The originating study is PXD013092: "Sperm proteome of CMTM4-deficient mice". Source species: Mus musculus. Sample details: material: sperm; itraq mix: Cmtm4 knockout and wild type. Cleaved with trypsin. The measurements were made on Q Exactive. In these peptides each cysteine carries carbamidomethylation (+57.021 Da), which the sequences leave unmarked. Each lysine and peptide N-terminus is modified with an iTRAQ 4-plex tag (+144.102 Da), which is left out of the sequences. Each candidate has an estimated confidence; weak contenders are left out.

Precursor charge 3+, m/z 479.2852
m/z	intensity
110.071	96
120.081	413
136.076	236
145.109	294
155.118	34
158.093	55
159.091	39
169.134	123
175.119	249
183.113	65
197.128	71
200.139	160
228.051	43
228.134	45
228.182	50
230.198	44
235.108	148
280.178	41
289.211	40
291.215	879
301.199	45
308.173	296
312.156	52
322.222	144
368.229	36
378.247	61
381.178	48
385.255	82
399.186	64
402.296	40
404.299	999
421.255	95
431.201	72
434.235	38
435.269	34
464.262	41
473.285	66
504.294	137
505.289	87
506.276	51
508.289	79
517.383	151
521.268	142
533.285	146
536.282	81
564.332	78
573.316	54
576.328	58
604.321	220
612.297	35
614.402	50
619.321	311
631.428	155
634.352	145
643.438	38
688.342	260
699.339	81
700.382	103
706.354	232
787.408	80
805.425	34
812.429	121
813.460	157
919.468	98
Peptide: YPVN[+0.9840]SVNILK - 99%
Chemical formula: C61[13C]6H110N14[15N]2O18; Monoisotopic mass: 1434.8326 Da; Intensity explained: 57%; Backbone bonds with an ion: 8 of 9; Protein: T-complex protein 1 subunit alpha (Tcp1, P11983); Measured neutral mass: 1434.834 Da
Interpreted peaks:
291.215,y1
404.299,y2
517.383,y3
631.428,y4
308.173,b1
504.294,b3
619.321,b4
706.354,b5
805.425,b6
919.468,b7
614.402,y4-NH3
688.342,b5-H2O
787.408,b6-H2O
280.178,a1
473.285,parent-H2O 3+
169.134,int. PV-CO
197.128,int. PV
200.139,int. NI-CO
228.134,int. NI
312.156,int. PVN[+0.9840]
399.186,int. PVN[+0.9840]S
612.297,int. PVN[+0.9840]SVN
136.076,immonium Y
145.109,cleaved tag